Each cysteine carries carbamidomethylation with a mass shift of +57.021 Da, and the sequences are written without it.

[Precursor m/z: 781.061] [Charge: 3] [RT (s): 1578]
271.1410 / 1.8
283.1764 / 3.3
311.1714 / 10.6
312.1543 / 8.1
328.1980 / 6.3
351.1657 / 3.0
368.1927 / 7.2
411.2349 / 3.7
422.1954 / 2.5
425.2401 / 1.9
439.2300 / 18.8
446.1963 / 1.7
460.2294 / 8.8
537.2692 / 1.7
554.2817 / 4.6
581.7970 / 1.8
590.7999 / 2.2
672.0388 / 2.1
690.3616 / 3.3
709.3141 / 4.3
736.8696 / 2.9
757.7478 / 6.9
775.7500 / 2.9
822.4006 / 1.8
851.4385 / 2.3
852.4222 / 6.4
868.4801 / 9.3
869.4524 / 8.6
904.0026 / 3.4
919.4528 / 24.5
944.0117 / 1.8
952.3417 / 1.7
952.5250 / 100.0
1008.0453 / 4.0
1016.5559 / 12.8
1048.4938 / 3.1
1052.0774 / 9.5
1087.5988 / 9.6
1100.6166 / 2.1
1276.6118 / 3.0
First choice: QQGQKEAVPVDLEPLGN[Deamidated]DQFK (very likely)
Modified residues: deamidation on N17
Protein: Biotin/lipoic acid binding domain protein (MXAN_1110, Q1DDA3)
Position in protein: 7-27
Peak assignments:
mz,ion
919.4528,y8
460.2294,y8++
869.4524,b8
312.1543,internal-PVD
852.4222,b8-NH3
554.2817,internal-PVDLE
709.3141,y6
1048.4938,y9
1276.6118,y11
736.8696,y13++
851.4385,b8-H2O
590.7999,b11++
425.2401,internal-PVDL
822.4006,y7
581.7970,b11-H2O++
537.2692,y4

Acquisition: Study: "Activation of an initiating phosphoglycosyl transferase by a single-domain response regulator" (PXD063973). Sample organism: Myxococcus xanthus DK 1622. Sample details: strain: DK1622 background; material: cells. The protein sample was treated with trypsin for digestion. These are HCD spectra acquired on Orbitrap Exploris 480.